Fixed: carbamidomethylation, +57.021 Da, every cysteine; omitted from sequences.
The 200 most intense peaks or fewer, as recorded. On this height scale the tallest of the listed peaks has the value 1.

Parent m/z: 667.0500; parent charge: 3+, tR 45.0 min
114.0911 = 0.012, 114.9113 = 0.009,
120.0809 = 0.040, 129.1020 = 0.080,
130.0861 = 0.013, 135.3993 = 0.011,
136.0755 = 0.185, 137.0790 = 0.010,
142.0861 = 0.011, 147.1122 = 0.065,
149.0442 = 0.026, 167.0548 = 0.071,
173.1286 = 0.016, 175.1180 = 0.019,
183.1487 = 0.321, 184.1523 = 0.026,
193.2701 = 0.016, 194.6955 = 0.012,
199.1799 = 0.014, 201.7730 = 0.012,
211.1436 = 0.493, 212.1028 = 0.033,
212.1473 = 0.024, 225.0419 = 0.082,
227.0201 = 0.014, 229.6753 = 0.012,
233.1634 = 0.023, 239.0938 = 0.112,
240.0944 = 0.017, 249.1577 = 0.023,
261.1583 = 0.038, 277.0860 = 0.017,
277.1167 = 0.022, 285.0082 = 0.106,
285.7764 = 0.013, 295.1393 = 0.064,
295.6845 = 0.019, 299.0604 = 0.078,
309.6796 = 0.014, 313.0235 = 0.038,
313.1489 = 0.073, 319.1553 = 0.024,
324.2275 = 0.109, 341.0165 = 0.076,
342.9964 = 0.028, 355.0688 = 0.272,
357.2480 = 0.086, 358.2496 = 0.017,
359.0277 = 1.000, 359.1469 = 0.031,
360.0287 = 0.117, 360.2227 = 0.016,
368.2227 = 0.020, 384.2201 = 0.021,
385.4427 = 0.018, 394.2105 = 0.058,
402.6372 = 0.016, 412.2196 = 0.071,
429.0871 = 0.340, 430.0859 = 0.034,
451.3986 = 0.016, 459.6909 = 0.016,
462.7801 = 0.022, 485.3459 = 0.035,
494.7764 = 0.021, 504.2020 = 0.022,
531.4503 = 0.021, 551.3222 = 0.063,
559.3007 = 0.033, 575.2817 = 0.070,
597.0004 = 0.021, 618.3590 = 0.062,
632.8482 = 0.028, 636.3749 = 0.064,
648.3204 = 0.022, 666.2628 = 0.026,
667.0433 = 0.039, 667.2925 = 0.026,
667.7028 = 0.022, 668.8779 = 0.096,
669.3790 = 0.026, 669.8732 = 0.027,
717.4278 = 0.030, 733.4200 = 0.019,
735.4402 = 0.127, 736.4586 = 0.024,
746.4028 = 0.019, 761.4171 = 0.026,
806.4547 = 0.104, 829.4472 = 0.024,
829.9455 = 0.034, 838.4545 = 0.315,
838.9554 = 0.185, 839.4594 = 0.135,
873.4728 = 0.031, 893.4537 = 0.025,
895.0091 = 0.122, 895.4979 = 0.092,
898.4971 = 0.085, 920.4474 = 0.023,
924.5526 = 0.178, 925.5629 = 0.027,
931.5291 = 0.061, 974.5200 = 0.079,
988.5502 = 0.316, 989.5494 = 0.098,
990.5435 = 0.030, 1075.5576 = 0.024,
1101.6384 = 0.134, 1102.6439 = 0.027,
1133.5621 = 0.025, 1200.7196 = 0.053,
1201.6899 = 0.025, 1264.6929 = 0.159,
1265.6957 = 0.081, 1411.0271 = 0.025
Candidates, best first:
1. PLLPNTVYIGGLM[+15.9949]EKPIK (confidence 0.99)
Modified residues: oxidation on M13
Formula: C93H155N21O25S
Error: +2.9 ppm
Explained intensity: 54%
Bonds covered: 11 of 17
Protein: UDP-glucuronosyltransferase 3A1 (UGT3A1, Q6NUS8)
Observed mass: 1998.128 Da
Order not shown by the fragments: P1-L2, P4-T6, G11-L12, M13-E14, P16-I17
Ions assigned: 147.11 -> y1, 357.25 -> y3, 485.35 -> y4, 761.42 -> y6, 931.53 -> y8, 988.55 -> y9, 494.78 -> y9^2+, 1101.64 -> y10, 551.32 -> y10^2+, 1264.69 -> y11, 632.85 -> y11^2+, 838.45 -> y15^2+, 895.01 -> y16^2+, 597.00 -> y16^3+, 211.14 -> b2, 324.23 -> b3, 636.37 -> b6, 735.44 -> b7, 898.50 -> b8, 129.10 -> y1-H2O, 130.09 -> y1-NH3, 924.55 -> y9-CH4SO, 462.78 -> y9-CH4SO^2+, 806.45 -> y15-CH4SO^2+, 829.45 -> y15-H2O^2+, 829.95 -> y15-NH3^2+, 618.36 -> b6-H2O, 717.43 -> b7-H2O, 183.15 -> a2, 667.04 -> precursor^3+, 212.10 -> internal PN, 277.09 -> internal M[+15.9949]E, 295.14 -> internal PNT-H2O, 313.15 -> internal PNT, 412.22 -> internal PNTV, 575.28 -> internal PNTVY, 136.08 -> immonium Y, 137.08 -> immonium Y 13C, 184.15 -> a2 13C, 212.15 -> b2 13C, 358.25 -> y3 13C, 838.96 -> y15^2+ 13C, 839.46 -> y15^2+ 13C2, 925.56 -> y9-CH4SO 13C, 989.55 -> y9 13C, 1102.64 -> y10 13C, 1265.70 -> y11 13C

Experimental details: Sample origin: Homo sapiens. The digest was prepared with trypsin. The peptide ions were fragmented by HCD.